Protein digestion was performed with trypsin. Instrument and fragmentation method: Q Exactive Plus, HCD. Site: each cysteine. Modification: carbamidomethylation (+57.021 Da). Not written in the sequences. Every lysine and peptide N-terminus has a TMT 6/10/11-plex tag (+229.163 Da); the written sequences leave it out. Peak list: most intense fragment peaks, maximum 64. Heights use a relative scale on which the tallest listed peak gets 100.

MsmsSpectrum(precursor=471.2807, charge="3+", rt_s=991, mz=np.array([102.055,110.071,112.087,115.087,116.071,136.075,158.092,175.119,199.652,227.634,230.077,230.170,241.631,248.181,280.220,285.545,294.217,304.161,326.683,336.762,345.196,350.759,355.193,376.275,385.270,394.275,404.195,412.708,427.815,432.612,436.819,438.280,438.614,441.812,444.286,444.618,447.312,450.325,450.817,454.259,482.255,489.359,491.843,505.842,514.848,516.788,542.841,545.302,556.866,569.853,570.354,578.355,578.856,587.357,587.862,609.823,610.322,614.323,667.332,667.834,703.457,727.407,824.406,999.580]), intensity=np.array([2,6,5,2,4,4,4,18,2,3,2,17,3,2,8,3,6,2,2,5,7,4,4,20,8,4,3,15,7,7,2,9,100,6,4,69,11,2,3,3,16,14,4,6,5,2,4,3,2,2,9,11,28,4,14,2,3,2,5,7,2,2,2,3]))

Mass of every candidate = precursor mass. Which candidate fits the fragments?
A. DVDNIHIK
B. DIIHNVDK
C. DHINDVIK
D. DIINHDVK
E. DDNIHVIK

Candidate C.

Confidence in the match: high
Labelled peaks: 376.28 -> y1, 230.17 -> whole tag, 482.26 -> b2, 412.71 -> b5++, 489.36 -> y2, 345.20 -> b1, 110.07 -> imm H, 355.19 -> b4++, 454.26 -> a2, 404.20 -> b5-NH3++, 241.63 -> b2++, 824.41 -> b5, 703.46 -> y4